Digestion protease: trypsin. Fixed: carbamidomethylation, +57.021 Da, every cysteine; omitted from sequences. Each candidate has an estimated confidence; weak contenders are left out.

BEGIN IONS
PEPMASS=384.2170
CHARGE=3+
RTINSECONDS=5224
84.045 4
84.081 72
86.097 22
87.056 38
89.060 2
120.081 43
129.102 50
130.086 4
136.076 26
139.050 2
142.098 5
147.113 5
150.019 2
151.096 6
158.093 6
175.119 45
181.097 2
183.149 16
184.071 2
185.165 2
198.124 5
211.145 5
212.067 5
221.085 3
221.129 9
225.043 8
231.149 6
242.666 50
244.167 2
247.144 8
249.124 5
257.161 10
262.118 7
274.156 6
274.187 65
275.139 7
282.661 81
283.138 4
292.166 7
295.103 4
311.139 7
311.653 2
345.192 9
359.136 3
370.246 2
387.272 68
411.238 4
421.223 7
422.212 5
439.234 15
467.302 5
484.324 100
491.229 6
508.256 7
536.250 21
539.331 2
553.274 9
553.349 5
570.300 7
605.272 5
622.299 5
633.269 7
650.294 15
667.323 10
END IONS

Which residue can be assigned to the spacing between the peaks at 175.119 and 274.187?
A difference of 99.068 is observed; it matches valine (V), residue mass 99.068.

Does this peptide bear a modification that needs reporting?
No modification to report.

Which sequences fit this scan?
{"KYFNNPLVR": 0.99}

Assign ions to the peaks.
y4 484.324
Imm-K-NH3 84.081
y3 387.272
y2 274.187
y4(2+) 242.666
y1 175.119
Imm-F 120.081
Imm-N 87.056
Imm-Y 136.076
Imm-L/I 86.097
b4-NH3 536.250
int(PL-CO) 183.149
b5-NH3 650.294
b3 439.234
y2-NH3 257.161
b5 667.323
b4 553.274
b2-NH3 275.139
b2 292.166
b3-H2O 421.223
int(FN) 262.118
int(YF) 311.139
y1-NH3 158.093
b2-H2O 274.156
int(PL) 211.145
b3-NH3 422.212
y4-NH3 467.302
a3 411.238
y3-NH3 370.246

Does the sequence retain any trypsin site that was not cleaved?
Uncut after K1; total 1.